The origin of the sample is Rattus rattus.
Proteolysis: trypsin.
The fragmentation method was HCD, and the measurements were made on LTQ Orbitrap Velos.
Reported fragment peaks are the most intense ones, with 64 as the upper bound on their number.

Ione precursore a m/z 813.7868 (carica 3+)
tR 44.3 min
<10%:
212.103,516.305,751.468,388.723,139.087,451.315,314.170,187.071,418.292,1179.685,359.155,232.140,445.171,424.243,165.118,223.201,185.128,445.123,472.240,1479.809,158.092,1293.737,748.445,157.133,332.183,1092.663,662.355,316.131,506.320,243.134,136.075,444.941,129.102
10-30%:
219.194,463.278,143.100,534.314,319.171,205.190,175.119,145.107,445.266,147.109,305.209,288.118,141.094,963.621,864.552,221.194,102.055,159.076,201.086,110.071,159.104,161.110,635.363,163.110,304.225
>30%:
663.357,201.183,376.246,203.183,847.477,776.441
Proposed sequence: [+304.2054]-ASAELALGENSEVLK[+304.2054]SGR
Assignment confidence: very strong, 99%
Mods: an iTRAQ 8-plex tag on the N-terminus and an iTRAQ 8-plex tag on K15
Error: -8.4 ppm
Cleavages seen: 16 of 17
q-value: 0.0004
Order taken from the database: G8-E9
Assignments: 102.055 Imm-E | 157.133 int(LA-CO) | 158.092 y(1)-NH3 | 159.076 int(SA) | 175.119 y(1) | 185.128 int(LA) | 187.071 int(GE) | 201.086 int(AE) | 232.140 y(2) | 243.134 int(EL) | 288.118 int(SAE) | 305.209 cleaved tag | 314.170 int(AEL) | 319.171 y(3) | 376.246 b(1) | 445.266 b(2)-H2O | 463.278 b(2) | 506.320 a(3) | 516.305 b(3)-H2O | 534.314 b(3) | 635.363 a(4) | 663.357 b(4) | 748.445 a(5) | 751.468 y(4) | 776.441 b(5) | 847.477 b(6) | 864.552 y(5) | 963.621 y(6) | 1092.663 y(7) | 1179.685 y(8) | 1293.737 y(9) | 1479.809 y(11)